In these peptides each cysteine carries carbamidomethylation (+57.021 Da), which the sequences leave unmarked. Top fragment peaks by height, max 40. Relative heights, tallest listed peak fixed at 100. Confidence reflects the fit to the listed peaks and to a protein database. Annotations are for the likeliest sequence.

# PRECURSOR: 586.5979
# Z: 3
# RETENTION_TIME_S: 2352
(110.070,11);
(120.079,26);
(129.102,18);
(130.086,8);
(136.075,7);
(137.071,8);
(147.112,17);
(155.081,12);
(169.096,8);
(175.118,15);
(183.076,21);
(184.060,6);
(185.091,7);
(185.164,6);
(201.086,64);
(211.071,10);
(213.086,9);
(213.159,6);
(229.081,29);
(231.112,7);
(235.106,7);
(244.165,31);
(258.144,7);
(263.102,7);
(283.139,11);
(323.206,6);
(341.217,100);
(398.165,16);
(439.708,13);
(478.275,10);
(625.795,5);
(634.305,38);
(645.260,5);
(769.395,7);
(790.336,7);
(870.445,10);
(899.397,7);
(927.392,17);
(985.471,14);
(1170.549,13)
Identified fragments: 147.112 (y1 +K), 244.165 (y2 +P), 341.217 (y3 +P), 478.275 (y4 +H), 769.395 (y6 +YQ), 870.445 (y7 +T), 985.471 (y8 +D), 1170.549 (y10 +GQ), 634.305 (y11^2 +P), 229.081 (b2 +(ac)-GE), 129.102 (y1-18), 130.086 (y1-17), 323.206 (y3-18), 625.795 (y11-17^2), 211.071 (b2-18), 201.086 (a2), 155.081 (PG internal), 185.091 (DP-28 internal), 213.086 (DP internal), 235.106 (FD-28 internal), 263.102 (FD internal), 283.139 (PGQ internal), 398.165 (DPGQ internal), 110.070 (immonium H), 120.079 (immonium F), 136.075 (immonium Y)
First choice: (ac)-GEFDPGQDTYQHPPK [0.99]
PTMs: acetylation on the N-terminus
Calculated mass: 1756.7693 Da
Share of listed intensity explained: 79%
Observed mass: 1756.772 Da
Order taken from the database: G1-E2, F3-D4, G6-Q7, Y10-Q11

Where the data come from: The sample originates from Homo sapiens. Cleaved with trypsin. Ion dissociation was performed by HCD.